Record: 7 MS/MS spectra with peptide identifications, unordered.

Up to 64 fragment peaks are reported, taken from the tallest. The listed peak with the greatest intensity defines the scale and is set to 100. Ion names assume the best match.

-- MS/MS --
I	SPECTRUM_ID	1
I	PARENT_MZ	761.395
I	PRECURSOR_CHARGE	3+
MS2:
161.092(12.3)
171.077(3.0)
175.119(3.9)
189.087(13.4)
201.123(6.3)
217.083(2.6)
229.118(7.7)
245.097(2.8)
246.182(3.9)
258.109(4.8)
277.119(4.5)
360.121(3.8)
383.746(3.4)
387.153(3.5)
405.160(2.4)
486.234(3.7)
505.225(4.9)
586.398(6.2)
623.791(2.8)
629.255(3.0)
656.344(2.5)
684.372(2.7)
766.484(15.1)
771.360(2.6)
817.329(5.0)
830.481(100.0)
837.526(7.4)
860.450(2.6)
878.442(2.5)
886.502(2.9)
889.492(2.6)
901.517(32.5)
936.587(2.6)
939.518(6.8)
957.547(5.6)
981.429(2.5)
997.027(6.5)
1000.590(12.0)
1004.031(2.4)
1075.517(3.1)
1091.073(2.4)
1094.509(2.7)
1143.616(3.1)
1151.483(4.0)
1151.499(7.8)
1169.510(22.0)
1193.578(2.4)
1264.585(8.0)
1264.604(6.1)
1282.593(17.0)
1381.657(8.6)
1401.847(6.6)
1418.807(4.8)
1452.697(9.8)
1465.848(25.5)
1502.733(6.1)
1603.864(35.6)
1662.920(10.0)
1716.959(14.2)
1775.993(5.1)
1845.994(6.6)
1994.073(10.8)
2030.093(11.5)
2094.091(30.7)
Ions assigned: 161.092 [a2] | 171.077 [b2-H2O] | 189.087 [b2] | 217.083 [internal SE] | 245.097 [internal PM(ox)] | 246.182 [y2] | 258.109 [b3-H2O] | 387.153 [b4-H2O] | 405.160 [b4] | 486.234 [internal PM(ox)AGL] | 586.398 [y6] | 766.484 [y8-CH4SO] | 817.329 [b8] | 830.481 [y8] | 901.517 [y9] | 936.587 [y10-CH4SO] | 939.518 [y19^2] | 1000.590 [y10] | 1004.031 [y20^2] | 1091.073 [y22^2] | 1151.499 [b12-H2O] | 1169.510 [b12] | 1264.585 [b13-H2O] | 1282.593 [b13] | 1381.657 [b14] | 1401.847 [y15-CH4SO] | 1452.697 [b15] | 1465.848 [y15] | 2030.093 [y21-CH4SO] | 2094.091 [y21]
Interpretation: TSSETSSHPPGTIVAPM(ox)AGLVVK
Probability: 0.99
Could also be: none

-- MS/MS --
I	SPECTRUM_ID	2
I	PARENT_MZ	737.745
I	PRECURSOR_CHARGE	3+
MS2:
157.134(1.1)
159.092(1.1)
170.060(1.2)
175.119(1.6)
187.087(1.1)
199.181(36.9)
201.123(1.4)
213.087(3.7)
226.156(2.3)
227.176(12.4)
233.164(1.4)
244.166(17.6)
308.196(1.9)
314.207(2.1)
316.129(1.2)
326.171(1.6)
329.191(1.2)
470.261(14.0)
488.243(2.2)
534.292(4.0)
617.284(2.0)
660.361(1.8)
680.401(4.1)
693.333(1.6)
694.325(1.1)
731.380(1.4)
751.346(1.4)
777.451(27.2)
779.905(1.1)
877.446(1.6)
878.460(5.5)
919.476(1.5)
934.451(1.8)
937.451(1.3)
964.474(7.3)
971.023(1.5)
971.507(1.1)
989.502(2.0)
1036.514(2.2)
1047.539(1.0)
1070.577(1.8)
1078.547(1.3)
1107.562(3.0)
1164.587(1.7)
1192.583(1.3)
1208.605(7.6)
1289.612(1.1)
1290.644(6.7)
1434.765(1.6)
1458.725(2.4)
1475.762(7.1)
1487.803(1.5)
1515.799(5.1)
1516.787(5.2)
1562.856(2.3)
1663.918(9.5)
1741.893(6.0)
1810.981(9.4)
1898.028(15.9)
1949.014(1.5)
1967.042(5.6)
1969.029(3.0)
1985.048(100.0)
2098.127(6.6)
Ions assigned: 199.181 [a2] | 201.123 [internal IS] | 226.156 [y2-H2O] | 227.176 [b2] | 244.166 [y2] | 308.196 [internal PPL] | 314.207 [b3] | 470.261 [y4] | 534.292 [internal PPLPE] | 680.401 [y6] | 777.451 [y7] | 1434.765 [b13] | 1562.856 [y14] | 1663.918 [y15] | 1810.981 [y16] | 1898.028 [y17] | 1967.042 [y18-H2O] | 1985.048 [y18] | 2098.127 [y19]
Interpretation: LISSFTNRPFVATPPLPEPK
Probability: 0.99
Could also be: none

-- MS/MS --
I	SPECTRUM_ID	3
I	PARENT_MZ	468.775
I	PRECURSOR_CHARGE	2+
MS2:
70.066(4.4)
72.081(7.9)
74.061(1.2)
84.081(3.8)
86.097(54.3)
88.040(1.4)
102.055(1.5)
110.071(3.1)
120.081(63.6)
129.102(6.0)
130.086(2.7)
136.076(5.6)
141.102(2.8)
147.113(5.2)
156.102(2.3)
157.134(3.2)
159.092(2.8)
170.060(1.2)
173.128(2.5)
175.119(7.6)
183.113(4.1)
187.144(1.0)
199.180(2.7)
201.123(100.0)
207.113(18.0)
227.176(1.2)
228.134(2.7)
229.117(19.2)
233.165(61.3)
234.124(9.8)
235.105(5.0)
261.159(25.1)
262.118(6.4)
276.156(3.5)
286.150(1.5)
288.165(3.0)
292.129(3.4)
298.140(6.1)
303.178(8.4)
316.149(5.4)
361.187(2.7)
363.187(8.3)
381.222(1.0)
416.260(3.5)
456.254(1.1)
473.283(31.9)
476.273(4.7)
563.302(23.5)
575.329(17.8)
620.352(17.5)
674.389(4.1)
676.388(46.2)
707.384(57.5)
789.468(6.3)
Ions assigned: 84.081 [imm K-NH3] | 86.097 [imm L/I] | 102.055 [imm E] | 120.081 [imm F] | 129.102 [y1-H2O] | 130.086 [y1-NH3] | 147.113 [y1] | 173.128 [internal IS-CO] | 183.113 [internal IS-H2O] | 199.180 [internal LI-CO] | 201.123 [internal IS] | 227.176 [internal LI] | 233.165 [a2] | 261.159 [b2] | 276.156 [y2] | 363.187 [y3] | 476.273 [y4] | 563.302 [y5] | 676.388 [y6] | 789.468 [y7]
Interpretation: FLISLSEK
Probability: 0.99
Could also be: none

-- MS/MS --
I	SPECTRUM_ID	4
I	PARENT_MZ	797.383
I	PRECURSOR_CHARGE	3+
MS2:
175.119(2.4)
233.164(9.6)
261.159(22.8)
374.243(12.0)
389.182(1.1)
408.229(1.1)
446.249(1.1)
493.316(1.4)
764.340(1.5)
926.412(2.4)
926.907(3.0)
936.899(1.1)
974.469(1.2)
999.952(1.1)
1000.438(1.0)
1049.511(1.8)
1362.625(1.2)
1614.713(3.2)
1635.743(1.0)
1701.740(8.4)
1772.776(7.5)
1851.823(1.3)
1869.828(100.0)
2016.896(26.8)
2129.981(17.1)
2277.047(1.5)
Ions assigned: 175.119 [y1] | 233.164 [a2] | 261.159 [b2] | 374.243 [b3] | 408.229 [internal FLF] | 446.249 [y3] | 764.340 [y14^2] | 926.412 [y18-H2O^2] | 926.907 [y18-NH3^2] | 999.952 [y19-H2O^2] | 1000.438 [y19-NH3^2] | 1614.713 [y15] | 1701.740 [y16] | 1772.776 [y17] | 1851.823 [y18-H2O] | 1869.828 [y18] | 2016.896 [y19] | 2129.981 [y20] | 2277.047 [y21]
Interpretation: LFLFPASSGFGSQSSTQSDRDR
Probability: 0.90
Could also be: none

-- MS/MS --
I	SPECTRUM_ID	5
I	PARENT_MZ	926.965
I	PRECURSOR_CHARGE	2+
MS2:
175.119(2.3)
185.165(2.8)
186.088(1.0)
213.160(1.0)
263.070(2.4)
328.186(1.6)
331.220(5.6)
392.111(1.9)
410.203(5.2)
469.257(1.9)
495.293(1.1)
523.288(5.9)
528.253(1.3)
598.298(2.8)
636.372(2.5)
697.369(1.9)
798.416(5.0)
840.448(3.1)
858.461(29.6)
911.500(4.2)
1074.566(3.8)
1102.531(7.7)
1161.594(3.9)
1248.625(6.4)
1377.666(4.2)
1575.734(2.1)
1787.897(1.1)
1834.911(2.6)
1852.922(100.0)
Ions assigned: 175.119 [y1] | 331.220 [y2] | 410.203 [b4] | 495.293 [a5] | 523.288 [b5] | 636.372 [b6] | 840.448 [y7-H2O] | 858.461 [y7] | 1102.531 [y9] | 1852.922 [prec]
Interpretation: (pyro)-QLGQLLDEDPALMDRR
Probability: 0.90
Could also be: none

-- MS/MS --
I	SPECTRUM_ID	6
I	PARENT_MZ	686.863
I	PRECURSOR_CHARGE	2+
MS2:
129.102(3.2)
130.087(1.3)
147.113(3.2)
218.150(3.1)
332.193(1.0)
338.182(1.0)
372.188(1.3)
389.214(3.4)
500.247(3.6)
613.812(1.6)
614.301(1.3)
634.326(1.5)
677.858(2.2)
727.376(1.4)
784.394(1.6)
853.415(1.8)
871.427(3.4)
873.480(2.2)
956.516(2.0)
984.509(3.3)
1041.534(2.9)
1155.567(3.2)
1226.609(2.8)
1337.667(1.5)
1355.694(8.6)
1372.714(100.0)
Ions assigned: 129.102 [y1-H2O] | 130.087 [y1-NH3] | 147.113 [y1] | 218.150 [y2] | 332.193 [y3] | 372.188 [y4-NH3] | 389.214 [y4] | 500.247 [b4] | 613.812 [b12^2] | 677.858 [prec-H2O^2] | 727.376 [b6] | 784.394 [b7] | 853.415 [b8-H2O] | 871.427 [b8] | 873.480 [y9] | 956.516 [a9] | 984.509 [b9] | 1041.534 [b10] | 1155.567 [b11] | 1226.609 [b12] | 1372.714 [prec]
Interpretation: RVEDNLGSIGNAK
Probability: 0.99
Could also be: none

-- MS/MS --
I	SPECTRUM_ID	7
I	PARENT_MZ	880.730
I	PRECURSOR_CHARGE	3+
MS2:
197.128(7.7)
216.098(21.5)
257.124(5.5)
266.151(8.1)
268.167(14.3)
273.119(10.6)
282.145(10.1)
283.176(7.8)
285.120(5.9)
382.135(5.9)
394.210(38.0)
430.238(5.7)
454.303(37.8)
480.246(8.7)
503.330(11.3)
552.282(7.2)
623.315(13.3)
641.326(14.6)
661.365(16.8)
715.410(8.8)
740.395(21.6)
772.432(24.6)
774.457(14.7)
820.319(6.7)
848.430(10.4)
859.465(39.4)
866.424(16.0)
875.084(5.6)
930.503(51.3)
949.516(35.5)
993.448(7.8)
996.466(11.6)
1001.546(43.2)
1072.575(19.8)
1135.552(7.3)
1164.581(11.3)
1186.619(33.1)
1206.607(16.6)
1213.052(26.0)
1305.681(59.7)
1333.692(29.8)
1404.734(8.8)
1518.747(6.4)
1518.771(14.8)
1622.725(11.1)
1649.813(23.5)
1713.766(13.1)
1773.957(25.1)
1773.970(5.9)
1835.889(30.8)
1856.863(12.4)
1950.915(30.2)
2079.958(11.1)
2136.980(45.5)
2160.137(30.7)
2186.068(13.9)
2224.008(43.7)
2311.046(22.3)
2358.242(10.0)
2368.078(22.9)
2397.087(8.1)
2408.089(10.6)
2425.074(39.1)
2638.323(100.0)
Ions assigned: 216.098 [b2] | 257.124 [internal NAA] | 273.119 [b3] | 430.238 [y8^2] | 503.330 [y4] | 715.410 [y6] | 772.432 [y7] | 859.465 [y8] | 930.503 [y9] | 1001.546 [y10] | 1072.575 [y11] | 1186.619 [y12] | 1213.052 [y24^2] | 1333.692 [y13] | 1404.734 [y14] | 1518.771 [y15] | 1649.813 [y16] | 1835.889 [y17] | 1950.915 [y18] | 2079.958 [y19] | 2136.980 [y20] | 2224.008 [y21] | 2311.046 [y22] | 2368.078 [y23] | 2425.074 [y24]
Interpretation: TNGGSSGEDWMNAFNAAASGPDSLKR
Probability: 0.99
Could also be: none

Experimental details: The sample under study is from Arabidopsis thaliana. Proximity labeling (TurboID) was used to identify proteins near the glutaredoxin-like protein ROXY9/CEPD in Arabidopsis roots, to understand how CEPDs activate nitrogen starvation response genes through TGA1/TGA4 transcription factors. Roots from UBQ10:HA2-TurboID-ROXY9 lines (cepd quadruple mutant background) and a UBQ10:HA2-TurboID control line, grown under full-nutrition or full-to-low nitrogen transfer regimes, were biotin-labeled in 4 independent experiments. The enzyme used for digestion was trypsin. Mass spectrometer used: Q Exactive HF. Where isotope peaks gave a fragment's charge, it was converted to its singly charged m/z.